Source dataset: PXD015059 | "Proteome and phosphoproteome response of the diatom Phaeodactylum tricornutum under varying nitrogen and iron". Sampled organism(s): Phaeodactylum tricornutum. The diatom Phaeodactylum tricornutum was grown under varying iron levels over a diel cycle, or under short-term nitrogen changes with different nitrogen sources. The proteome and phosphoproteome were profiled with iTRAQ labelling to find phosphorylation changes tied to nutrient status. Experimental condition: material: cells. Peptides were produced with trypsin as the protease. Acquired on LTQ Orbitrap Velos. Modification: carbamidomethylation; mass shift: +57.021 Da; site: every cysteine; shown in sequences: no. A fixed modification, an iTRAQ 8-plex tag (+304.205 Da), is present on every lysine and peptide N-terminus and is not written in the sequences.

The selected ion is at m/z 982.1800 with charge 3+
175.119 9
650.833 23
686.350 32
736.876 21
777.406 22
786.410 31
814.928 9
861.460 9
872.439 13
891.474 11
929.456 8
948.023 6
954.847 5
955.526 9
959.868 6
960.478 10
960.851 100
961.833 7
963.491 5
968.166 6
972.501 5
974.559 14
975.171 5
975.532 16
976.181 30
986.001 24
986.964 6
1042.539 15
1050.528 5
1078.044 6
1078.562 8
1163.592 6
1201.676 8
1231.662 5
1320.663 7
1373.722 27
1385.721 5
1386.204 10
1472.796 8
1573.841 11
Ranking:
1) AM[Oxidation]VQGNELHATVGDNILAM[Oxidation]NQLIR [99%]
Modifications: oxidation on M2 and oxidation on M19 | Molecular formula: C117[13C]7H210N37[15N]O40S2 | Calculated monoisotopic mass: 2943.5213 Da | From protein: Ubiquitin-like domain-containing protein (PTTT1_LOCUS20195, A0A8J9TBQ2) | Observed mass: 2943.518 Da | Residues the ladder does not order: A1-E7, M19-I23
Peak assignments: 175.119 y1 +R; 861.460 y7; 974.559 y8 +L; 1201.676 y10 +NI; 1373.722 y12 +GD; 1472.796 y13 +V; 1573.841 y14 +T; 891.474 y16++ +HA; 948.023 y17++ +L; 1050.528 b7; 1163.592 b8 +L; 650.833 b9++ +H; 686.350 b10++ +A; 736.876 b11++ +T; 786.410 b12++ +V; 814.928 b13++ +G; 872.439 b14++ +D; 929.456 b15++ +N; 986.001 b16++ +I; 1042.539 b17++ +L; 1078.044 b18++ +A; 1385.721 b23++; 777.406 b12-H2O++; 1320.663 b22-NH3++; 960.851 prec-CH4SO+++; 976.181 prec-H2O+++